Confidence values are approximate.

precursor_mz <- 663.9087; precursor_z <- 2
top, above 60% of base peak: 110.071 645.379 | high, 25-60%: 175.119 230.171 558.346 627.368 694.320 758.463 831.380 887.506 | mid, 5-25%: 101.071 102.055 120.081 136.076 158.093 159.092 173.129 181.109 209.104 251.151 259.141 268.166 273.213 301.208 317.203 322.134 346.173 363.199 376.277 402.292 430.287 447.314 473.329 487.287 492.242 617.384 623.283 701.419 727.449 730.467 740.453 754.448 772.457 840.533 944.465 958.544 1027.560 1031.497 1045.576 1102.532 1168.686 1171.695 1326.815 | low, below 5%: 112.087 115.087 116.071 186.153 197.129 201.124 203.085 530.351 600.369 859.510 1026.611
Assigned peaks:
m/z 175.119: y1 +R
m/z 727.449: y7
m/z 840.533: y8 +I
m/z 1026.611: y9 +W
m/z 301.208: b1 +(+229.16)-A
m/z 487.287: b2 +W
m/z 600.369: b3 +I
m/z 701.419: b4 +T
m/z 772.457: b5 +A
m/z 158.093: y1-NH3
m/z 754.448: b5-H2O
m/z 273.213: a1
m/z 1326.815: precursor
m/z 112.087: R-NH3 immonium
m/z 159.092: W immonium
m/z 230.171: intact tag
Best hit: (+229.16)-AWITAPVALR (very likely)
Calculated monoisotopic mass: 1325.8022 Da
Error: +0.5 ppm
Share of listed intensity explained: 23%
Bonds covered: 6 of 9
From protein: Desmoglein-2 (DSG2, Q14126)
Order not fixed by the main ion series: P6-L9

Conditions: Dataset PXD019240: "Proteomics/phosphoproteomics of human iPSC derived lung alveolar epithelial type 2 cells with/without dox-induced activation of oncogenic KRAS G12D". Origin (species): Homo sapiens. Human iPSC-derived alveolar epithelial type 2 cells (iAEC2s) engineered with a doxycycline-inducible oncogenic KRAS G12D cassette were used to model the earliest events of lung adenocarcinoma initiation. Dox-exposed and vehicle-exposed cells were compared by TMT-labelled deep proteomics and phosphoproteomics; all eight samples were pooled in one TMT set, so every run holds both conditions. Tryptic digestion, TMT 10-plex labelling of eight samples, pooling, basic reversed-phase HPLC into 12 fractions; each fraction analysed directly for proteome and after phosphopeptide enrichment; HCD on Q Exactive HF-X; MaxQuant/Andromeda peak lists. Sample conditions: strain: iPSC line with NKX2-1 GFP and SFTPC tdTomato reporters; material: iPSC-derived alveolar epithelial type 2 cells; genotype: doxycycline-inducible KRAS G12D in AAVS1; extract: whole proteome; tmt mix: doxycycline vs vehicle. Cleavage enzyme: trypsin. Analysis was carried out on Q Exactive HF-X. Processing: isotope clusters collapsed and converted to charge 1; other peaks left as measured.